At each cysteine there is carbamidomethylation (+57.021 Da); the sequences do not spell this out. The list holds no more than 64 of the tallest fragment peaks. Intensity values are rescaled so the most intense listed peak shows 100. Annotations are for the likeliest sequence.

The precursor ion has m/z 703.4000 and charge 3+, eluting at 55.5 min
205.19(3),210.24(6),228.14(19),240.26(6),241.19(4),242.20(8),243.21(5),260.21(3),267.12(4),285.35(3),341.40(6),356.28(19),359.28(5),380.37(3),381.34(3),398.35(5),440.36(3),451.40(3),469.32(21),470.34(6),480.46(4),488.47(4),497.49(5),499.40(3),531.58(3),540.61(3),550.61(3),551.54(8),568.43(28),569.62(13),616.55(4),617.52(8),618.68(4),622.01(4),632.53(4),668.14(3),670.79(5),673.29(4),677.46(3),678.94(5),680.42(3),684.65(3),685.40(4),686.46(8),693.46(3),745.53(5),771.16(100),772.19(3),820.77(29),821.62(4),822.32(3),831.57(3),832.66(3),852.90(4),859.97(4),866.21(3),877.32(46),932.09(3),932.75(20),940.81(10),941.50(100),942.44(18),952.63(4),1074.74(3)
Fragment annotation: {"y3 +LAR": 359.28, "y4 +E": 488.47, "y6 +QE": 745.53, "y13^2": 771.16, "y14^2 +V": 820.77, "y15^2 +L": 877.32, "y16^2 +Q": 941.50, "b3 +VKQ": 356.28, "b4 +L": 469.32, "b5 +V": 568.43, "b2-H2O": 210.24, "b5-NH3": 551.54, "b2 or y2-H2O": 228.14, "b5 isotope": 569.62}
First choice: VKQLVPVRDQSLQEELAR 0.99
Chemical formula: C91H158N28O29; Mass error: +1.5 ppm; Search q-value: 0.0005; Protein's organism: Mus musculus

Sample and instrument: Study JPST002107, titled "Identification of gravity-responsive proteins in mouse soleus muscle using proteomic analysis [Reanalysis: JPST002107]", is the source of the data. The sample under study is from Mus musculus. Peptides were produced with trypsin as the protease. Mass spectrometer LTQ Orbitrap Elite, fragmentation CID. Fragments were measured at unit resolution, so match them within 0.5 m/z.